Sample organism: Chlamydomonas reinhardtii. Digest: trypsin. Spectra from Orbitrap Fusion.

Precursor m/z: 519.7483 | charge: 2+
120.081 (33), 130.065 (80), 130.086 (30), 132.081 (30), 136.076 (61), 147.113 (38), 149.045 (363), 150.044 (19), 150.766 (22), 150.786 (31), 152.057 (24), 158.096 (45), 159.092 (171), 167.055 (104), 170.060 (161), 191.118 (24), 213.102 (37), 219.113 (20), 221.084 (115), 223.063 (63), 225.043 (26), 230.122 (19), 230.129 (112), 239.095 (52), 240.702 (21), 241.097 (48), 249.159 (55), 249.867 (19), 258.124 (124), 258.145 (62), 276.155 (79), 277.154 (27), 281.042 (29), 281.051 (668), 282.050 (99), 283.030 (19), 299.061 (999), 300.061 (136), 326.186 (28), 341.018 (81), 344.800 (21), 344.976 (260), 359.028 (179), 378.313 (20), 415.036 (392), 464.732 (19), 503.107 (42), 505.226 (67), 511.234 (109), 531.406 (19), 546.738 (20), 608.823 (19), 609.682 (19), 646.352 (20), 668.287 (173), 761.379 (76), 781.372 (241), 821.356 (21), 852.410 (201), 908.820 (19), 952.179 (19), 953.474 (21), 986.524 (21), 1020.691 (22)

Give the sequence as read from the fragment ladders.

The neutral mass calculated from the precursor m/z 519.7483 and charge 2+ is 1037.482 Da.

y series, reading in from the C-terminus, initial value water plus a proton (19.018):
y1 147.113: +128.095 = K
y2 276.155: +129.042 = E
y4 505.226: +229.071 = a gap that fits D + N (order open)
y5 668.287: +163.061 = Y
y6 781.372: +113.085 = L/I
y7 852.410: +71.038 = A
Final y -> MH+: 186.08 = W

Combined: WALY[gap 229.071]EK. These steps give only the mass of each gap. Each L may be isoleucine.

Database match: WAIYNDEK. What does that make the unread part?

229.071 Da is ND, whose residues add up to 229.070.
Whole peptide: calculated 1037.482 Da, measured 1037.482.

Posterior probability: 0.99
Ions assigned: 781.372 [y6] | 852.410 [y7] | 668.287 [y5] | 159.092 [Imm-W] | 258.124 [b2] | 230.129 [a2] | 511.234 [precursor-17^2+] | 276.155 [y2] | 505.226 [y4] | 258.145 [y2-18] | 136.076 [Imm-Y] | 147.113 [y1] | 130.086 [y1-17]